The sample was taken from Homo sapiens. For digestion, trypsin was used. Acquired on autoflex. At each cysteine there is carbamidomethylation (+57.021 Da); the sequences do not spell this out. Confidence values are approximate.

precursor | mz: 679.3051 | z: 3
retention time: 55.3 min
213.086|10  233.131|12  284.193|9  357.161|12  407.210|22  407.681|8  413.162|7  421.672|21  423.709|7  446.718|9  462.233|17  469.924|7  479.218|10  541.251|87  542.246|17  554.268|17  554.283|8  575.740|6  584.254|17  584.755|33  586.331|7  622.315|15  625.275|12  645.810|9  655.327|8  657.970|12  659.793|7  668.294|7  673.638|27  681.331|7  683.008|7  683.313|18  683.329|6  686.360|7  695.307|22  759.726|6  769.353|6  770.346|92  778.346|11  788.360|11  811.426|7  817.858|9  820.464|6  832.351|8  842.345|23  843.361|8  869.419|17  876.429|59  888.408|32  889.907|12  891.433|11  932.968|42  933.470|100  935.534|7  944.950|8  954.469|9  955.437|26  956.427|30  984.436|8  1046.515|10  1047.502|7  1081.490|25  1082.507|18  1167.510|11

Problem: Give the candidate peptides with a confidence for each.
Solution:
1) M(ox)LNSNHELPDVSEFMTR	confident, 99%

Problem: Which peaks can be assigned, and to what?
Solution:
* 770.346 = y6
* 541.251 = y9(2+)
* 888.408 = y15(2+)
* 673.638 = precursor-NH3(3+)
* 955.437 = b8
* 1081.490 = y9
* 842.345 = b7
* 407.210 = y3
* 421.672 = b7(2+)
* 683.313 = y5
* 584.254 = b10(2+)
* 869.419 = y7
* 625.275 = b11-NH3(2+)
* 233.131 = a2
* 357.161 = b6(2+)
* 1167.510 = b10
* 891.433 = b8-CH4SO
* 778.346 = b7-CH4SO
* 213.086 = internal PD
* 984.436 = y8
* 554.283 = y4
* 944.950 = y16(2+)
* 668.294 = b12-H2O(2+)
* 413.162 = b7-NH3(2+)
* 575.740 = b10-NH3(2+)

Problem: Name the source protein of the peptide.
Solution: Endoplasmic reticulum membrane protein complex subunit 7 (EMC7, Q9NPA0), residues 200 to 216.

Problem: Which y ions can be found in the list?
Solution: y3, y4, y5, y6, y7, y8, y9, y15 and y16.

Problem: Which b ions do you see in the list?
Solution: b6, b7, b8 and b10.

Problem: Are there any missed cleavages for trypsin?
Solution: The peptide contains none.